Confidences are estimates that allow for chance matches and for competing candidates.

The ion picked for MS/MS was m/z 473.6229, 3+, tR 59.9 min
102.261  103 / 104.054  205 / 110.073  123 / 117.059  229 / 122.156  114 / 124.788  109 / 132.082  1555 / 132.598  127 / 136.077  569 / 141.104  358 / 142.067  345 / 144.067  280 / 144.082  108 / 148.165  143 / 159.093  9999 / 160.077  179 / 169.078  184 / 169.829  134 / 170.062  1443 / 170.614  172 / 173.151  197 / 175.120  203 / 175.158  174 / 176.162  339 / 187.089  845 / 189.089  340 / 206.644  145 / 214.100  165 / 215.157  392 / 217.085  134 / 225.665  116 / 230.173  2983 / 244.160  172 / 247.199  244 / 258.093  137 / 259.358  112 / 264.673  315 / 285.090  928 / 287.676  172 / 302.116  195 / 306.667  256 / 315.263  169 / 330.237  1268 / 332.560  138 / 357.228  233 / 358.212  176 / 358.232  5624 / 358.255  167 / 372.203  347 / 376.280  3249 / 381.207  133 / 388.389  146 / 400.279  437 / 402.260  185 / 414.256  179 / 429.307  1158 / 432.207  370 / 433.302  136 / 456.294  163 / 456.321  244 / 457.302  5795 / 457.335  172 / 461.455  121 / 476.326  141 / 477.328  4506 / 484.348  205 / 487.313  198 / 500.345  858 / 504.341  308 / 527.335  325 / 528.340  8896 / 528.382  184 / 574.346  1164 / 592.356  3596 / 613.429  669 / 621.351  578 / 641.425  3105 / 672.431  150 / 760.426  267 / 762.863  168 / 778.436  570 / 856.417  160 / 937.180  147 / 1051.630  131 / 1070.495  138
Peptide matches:
* [TMT6plex]-QVALWDTK[TMT6plex]	confident
Mods: a TMT 6/10/11-plex tag on the N-terminus and a TMT 6/10/11-plex tag on K8
Monoisotopic mass: 1417.8335 Da
Cleavages seen: 7 of 7
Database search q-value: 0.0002
Source protein: Coronin-1A (Coro1a, O89053)
Assignments: 159.093 -> imm W, 528.340 -> b3, 457.302 -> b2, 358.232 -> b1, 477.328 -> y2, 592.356 -> y3, 376.280 -> y1, 641.425 -> b4, 230.173 -> cleaved tag, 330.237 -> a1, 574.346 -> y3-H2O, 429.307 -> a2, 500.345 -> a3, 613.429 -> a4, 778.436 -> y4, 189.089 -> internal-DT-CO, 760.426 -> y4-H2O, 302.116 -> internal-WD, 287.676 -> y3-H2O(2+), 217.085 -> internal-DT, 381.207 -> y4-NH3(2+)

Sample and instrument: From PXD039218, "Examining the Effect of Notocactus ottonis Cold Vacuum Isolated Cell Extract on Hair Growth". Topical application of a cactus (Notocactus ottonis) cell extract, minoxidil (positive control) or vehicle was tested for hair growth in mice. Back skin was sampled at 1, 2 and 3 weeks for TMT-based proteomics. Sample details: organism: Mus musculus; material: skin; treatment: vehicle (propylene glycol, ethanol, water); time: 1 week; fraction: 4. The protease here was trypsin. Acquisition: HCD on Q Exactive.